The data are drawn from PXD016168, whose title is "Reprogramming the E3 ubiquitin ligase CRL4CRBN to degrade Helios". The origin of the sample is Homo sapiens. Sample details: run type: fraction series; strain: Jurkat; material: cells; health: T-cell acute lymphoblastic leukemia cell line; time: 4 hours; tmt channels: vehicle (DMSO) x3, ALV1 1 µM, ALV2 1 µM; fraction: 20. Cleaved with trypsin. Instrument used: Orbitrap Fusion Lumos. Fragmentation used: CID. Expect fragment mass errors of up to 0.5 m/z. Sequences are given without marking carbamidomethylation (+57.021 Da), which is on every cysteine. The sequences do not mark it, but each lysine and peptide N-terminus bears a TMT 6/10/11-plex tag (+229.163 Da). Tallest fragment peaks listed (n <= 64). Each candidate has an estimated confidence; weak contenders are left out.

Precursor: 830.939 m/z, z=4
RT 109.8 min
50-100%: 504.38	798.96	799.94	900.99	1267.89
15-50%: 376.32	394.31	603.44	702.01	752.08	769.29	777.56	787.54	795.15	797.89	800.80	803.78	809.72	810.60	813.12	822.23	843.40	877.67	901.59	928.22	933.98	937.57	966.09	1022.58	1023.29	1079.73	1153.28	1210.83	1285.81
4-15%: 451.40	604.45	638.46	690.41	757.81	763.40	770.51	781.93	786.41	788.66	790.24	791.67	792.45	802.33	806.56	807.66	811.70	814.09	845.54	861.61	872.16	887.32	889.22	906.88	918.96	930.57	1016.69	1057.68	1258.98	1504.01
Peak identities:
376.32  y1 +K
504.38  y2 +Q
603.44  y3 +V
690.41  y4 +S
787.54  y5 +P
394.31  y5 2+
901.59  y6 +N
451.40  y6 2+
1016.69  y7 +D
797.89  y20 3+
930.57  b7
702.01  b11 2+
843.40  b14 2+ +PVS
887.32  b15 2+ +S
966.09  b17 2+ +TG
1022.58  b18 2+ +I
1079.73  b19 2+ +N
1153.28  b20 2+ +F
1210.83  b21 2+ +D
1267.89  b22 2+ +N
937.57  b16 2+ or y24 3+
788.66  y5 isotope
Best hit: LAPASNM[Oxidation]TSQRPVSSTGINFDNPSVQK
Reliability: 99%
Monoisotopic mass: 3319.7236 Da; Share of listed intensity explained: 41%; Backbone bonds with an ion: 14 of 26; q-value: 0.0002; Protein: Nuclear receptor coactivator 5 (NCOA5, Q9HCD5); Position in protein: 516-542; Protein's organism: Homo sapiens; Neutral mass: 3319.727 Da; Order not shown by the fragments: L1-M7, T8-R11, P12-S14, T16-G17